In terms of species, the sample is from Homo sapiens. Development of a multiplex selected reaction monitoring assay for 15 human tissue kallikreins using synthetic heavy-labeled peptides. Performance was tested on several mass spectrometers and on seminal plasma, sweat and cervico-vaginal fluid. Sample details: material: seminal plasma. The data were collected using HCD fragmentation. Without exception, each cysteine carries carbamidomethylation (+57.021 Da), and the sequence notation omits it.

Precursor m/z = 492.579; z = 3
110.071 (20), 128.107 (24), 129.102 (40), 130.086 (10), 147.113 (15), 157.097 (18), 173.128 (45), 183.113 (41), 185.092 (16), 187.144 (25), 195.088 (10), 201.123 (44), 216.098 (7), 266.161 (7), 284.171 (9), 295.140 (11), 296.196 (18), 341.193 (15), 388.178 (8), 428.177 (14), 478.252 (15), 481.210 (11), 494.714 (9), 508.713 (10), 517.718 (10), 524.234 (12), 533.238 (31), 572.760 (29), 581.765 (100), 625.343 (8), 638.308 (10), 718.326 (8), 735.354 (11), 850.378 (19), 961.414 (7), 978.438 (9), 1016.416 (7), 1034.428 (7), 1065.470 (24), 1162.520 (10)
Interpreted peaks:
110.071	immonium H
129.102	y1-H2O
130.086	y1-NH3
147.113	y1
157.097	int(PS-CO)
173.128	a2
183.113	b2-H2O
185.092	int(PS)
195.088	int(HG)
201.123	b2
216.098	int(SQ)
266.161	y2-H2O
284.171	y2
296.196	b3-H2O
341.193	y3
388.178	y10+++
428.177	int(PSQD)
478.252	y4
481.210	y8-NH3++
524.234	y9-H2O++
533.238	y9++
572.760	y10-H2O++
581.765	y10++
638.308	y11++
718.326	y6-NH3
735.354	y6
850.378	y7
961.414	y8-NH3
978.438	y8
1065.470	y9
1162.520	y10
Best candidate: VTIPSQDQEHGHK
Reliability: very strong, 99%
Lower-ranked matches: n/a
Elemental formula: C62H98N20O22
Theoretical neutral mass: 1474.7165 Da
Explained intensity: 85%
Backbone bonds with an ion: 10 of 12
Taxon: Homo sapiens